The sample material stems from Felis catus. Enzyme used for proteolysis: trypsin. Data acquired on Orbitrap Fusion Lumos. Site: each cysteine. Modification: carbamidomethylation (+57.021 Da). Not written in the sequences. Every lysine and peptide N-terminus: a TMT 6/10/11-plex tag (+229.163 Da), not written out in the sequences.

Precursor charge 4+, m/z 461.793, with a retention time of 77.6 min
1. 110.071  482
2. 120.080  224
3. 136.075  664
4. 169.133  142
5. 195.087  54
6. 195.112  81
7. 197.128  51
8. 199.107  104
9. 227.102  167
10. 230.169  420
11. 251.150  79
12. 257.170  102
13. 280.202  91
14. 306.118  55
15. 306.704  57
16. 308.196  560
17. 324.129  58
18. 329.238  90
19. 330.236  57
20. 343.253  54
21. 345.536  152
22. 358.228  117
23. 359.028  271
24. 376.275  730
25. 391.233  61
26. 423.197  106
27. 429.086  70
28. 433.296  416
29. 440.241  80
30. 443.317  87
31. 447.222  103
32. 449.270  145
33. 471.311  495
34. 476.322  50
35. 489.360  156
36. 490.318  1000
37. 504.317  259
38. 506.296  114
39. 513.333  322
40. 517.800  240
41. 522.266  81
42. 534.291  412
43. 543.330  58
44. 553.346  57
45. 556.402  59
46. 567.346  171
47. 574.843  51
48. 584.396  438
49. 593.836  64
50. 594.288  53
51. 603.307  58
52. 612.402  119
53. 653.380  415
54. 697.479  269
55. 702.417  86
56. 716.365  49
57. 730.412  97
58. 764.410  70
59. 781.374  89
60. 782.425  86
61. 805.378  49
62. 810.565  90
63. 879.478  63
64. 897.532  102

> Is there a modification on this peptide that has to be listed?
No reportable modification.

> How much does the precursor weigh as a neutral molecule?
Computed: 1843.143 Da. Method: (m/z − 1.00728) × 4.

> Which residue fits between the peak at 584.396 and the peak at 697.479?
A residue mass of 113.084, that of leucine or isoleucine (L/I), matches the observed gap of 113.083.

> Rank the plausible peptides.
1. GALILIHGEVVHK (confidence 0.99)

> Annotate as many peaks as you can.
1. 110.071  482 immonium H
2. 120.080  224 ?
3. 136.075  664 ?
4. 169.133  142 ?
5. 195.087  54 ?
6. 195.112  81 ?
7. 197.128  51 ?
8. 199.107  104 ?
9. 227.102  167 ?
10. 230.169  420 intact tag
11. 251.150  79 ?
12. 257.170  102 y2^2+
13. 280.202  91 ?
14. 306.118  55 int. HGE-H2O
15. 306.704  57 y3^2+
16. 308.196  560 ?
17. 324.129  58 int. HGE
18. 329.238  90 ?
19. 330.236  57 a2
20. 343.253  54 ?
21. 345.536  152 y7^3+
22. 358.228  117 b2
23. 359.028  271 ?
24. 376.275  730 y1
25. 391.233  61 ?
26. 423.197  106 int. HGEV
27. 429.086  70 ?
28. 433.296  416 ?
29. 440.241  80 ?
30. 443.317  87 a3
31. 447.222  103 ?
32. 449.270  145 y6^2+
33. 471.311  495 b3
34. 476.322  50 ?
35. 489.360  156 ?
36. 490.318  1000 ?
37. 504.317  259 ?
38. 506.296  114 ?
39. 513.333  322 y2
40. 517.800  240 y7^2+
41. 522.266  81 ?
42. 534.291  412 ?
43. 543.330  58 ?
44. 553.346  57 ?
45. 556.402  59 a4
46. 567.346  171 b9^2+
47. 574.843  51 ?
48. 584.396  438 b4
49. 593.836  64 ?
50. 594.288  53 ?
51. 603.307  58 ?
52. 612.402  119 y3
53. 653.380  415 ?
54. 697.479  269 b5
55. 702.417  86 ?
56. 716.365  49 ?
57. 730.412  97 ?
58. 764.410  70 ?
59. 781.374  89 ?
60. 782.425  86 ?
61. 805.378  49 ?
62. 810.565  90 b6
63. 879.478  63 ?
64. 897.532  102 y6